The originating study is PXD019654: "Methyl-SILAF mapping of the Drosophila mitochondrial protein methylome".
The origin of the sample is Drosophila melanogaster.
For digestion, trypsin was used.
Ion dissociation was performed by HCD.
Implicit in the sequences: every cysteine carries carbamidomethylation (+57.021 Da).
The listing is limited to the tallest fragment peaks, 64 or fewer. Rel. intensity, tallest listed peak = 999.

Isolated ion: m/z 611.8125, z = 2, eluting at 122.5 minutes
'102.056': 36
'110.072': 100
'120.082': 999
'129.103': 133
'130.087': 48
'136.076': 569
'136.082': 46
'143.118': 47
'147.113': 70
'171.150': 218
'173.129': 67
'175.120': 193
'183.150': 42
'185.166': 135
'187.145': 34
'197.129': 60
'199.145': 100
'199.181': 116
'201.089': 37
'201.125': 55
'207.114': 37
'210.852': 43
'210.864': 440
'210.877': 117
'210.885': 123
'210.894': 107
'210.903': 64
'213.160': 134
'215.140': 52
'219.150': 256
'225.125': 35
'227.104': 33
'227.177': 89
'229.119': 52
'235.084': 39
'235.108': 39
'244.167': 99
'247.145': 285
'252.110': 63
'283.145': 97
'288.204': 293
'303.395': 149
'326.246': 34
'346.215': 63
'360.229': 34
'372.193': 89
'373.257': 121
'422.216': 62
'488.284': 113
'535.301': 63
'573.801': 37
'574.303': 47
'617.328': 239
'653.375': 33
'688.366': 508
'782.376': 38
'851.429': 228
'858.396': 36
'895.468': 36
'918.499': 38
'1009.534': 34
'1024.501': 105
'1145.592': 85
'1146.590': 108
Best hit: (pyro)-QIFYAEDVVR 99%
Mods: cyclisation to pyroglutamate on the N-terminus
Formula: C57H83N13O17
Protein match: Small ribosomal subunit protein mS23 (mRpS23, Q8IP62)
Position in protein: 59-68
Protein's organism: Drosophila melanogaster
Precursor neutral mass: 1221.610 Da
What each peak is: immonium F = 120.082; immonium Y = 136.076; y6 = 688.366; y5 = 617.328; y7 = 851.429; internal-VV-28 = 171.150; y1 = 175.120; y3 = 373.257; y4 = 488.284; internal-VV = 199.145; b3 = 372.193; a2 = 197.129; internal-YA = 235.108; b2-18 = 207.114; internal-AE = 201.089; immonium E = 102.056; b2 = 225.125